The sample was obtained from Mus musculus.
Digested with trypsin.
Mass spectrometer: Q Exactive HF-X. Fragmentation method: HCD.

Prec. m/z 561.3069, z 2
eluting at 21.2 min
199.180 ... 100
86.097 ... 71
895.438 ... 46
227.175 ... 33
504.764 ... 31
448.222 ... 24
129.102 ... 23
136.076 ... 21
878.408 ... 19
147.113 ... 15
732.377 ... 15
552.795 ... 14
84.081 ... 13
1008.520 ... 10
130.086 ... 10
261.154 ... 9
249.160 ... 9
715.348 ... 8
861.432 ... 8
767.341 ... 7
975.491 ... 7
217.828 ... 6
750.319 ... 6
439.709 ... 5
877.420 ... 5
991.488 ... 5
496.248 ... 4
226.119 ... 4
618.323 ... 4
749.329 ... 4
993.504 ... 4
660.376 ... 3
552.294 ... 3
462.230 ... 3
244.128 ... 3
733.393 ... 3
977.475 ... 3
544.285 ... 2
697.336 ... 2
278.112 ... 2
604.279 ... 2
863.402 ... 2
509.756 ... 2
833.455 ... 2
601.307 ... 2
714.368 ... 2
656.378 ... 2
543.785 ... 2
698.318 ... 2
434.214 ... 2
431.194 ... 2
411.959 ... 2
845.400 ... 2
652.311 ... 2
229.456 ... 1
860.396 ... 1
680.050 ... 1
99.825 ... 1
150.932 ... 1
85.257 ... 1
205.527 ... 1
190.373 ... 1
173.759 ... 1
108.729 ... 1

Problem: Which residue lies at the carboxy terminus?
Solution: K (lysine).

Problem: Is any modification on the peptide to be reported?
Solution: No modification to report.

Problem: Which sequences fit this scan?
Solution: LLYNRSNNK (99%)

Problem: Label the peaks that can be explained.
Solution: 199.180 a2, 86.097 imm L/I, 895.438 y7, 227.175 b2, 504.764 y8^2, 448.222 y7^2, 129.102 y1-H2O, 136.076 imm Y, 878.408 y7-NH3, 147.113 y1, 732.377 y6, 552.795 precursor-NH3^2, 84.081 imm K-NH3, 1008.520 y8, 130.086 y1-NH3, 261.154 y2, 715.348 y6-NH3, 975.491 b8, 439.709 y7-NH3^2, 877.420 y7-H2O, 991.488 y8-NH3, 496.248 y8-NH3^2, 660.376 b5, 462.230 y4, 244.128 y2-NH3, 278.112 int YN, 601.307 y5-NH3, 714.368 y6-H2O, 434.214 int YNR

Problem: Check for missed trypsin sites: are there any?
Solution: 1, after R5.

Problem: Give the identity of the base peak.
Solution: The annotation at m/z 199.180 is a2, which stands for the first 2 residues (LL), charge 1+, minus CO.

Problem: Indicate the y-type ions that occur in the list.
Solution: y1, y2, y4, y6, y7 and y8.